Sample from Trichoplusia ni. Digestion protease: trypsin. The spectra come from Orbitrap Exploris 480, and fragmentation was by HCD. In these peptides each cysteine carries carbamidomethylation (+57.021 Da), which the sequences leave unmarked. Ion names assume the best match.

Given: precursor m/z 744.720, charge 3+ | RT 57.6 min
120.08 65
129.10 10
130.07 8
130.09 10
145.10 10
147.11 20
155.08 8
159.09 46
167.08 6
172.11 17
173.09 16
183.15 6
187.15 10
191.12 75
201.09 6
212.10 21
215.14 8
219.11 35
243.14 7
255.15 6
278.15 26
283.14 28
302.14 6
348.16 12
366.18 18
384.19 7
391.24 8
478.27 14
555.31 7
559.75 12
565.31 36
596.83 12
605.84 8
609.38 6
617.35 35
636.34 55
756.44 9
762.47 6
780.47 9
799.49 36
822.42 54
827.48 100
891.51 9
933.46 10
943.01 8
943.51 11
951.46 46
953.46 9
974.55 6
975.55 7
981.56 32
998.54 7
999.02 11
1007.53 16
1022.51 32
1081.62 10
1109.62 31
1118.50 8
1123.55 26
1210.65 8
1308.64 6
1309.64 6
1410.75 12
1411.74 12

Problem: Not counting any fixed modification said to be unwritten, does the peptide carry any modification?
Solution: No modification to report.

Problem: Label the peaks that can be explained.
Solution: 120.08 -> F immonium | 129.10 -> y1-H2O | 130.09 -> y1-NH3 | 145.10 -> internal TA-CO | 147.11 -> y1 | 155.08 -> internal PG | 159.09 -> W immonium | 173.09 -> internal TA | 191.12 -> a2 | 201.09 -> internal AE | 215.14 -> internal EL-CO | 219.11 -> b2 | 243.14 -> internal EL | 278.15 -> y2 | 283.14 -> internal PGQ | 302.14 -> internal TAE | 348.16 -> b3 | 384.19 -> internal PGQT | 391.24 -> y3 | 478.27 -> y4 | 555.31 -> b10 2+ | 565.31 -> y5 | 596.83 -> b11-H2O 2+ | 605.84 -> b11 2+ | 617.35 -> b5 | 636.34 -> y6 | 799.49 -> a7 | 822.42 -> y7 | 827.48 -> b7 | 933.46 -> y8-H2O | 943.01 -> y17 2+ | 943.51 -> y17 2+ isotope | 951.46 -> y8 | 981.56 -> b9 | 998.54 -> y18-H2O 2+ | 999.02 -> y18-NH3 2+ | 1007.53 -> y18 2+ | 1022.51 -> y9 | 1081.62 -> a10 | 1109.62 -> b10 | 1123.55 -> y10 | 1308.64 -> y12 | 1309.64 -> y12 isotope | 1410.75 -> b13 | 1411.74 -> b13 isotope

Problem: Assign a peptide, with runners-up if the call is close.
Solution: AFELRPLPGQTAEWASSLMK
Match probability: 99%

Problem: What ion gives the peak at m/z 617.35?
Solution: Assignment for m/z 617.35: b5, i.e. the first 5 residues (AFELR), charge 1+.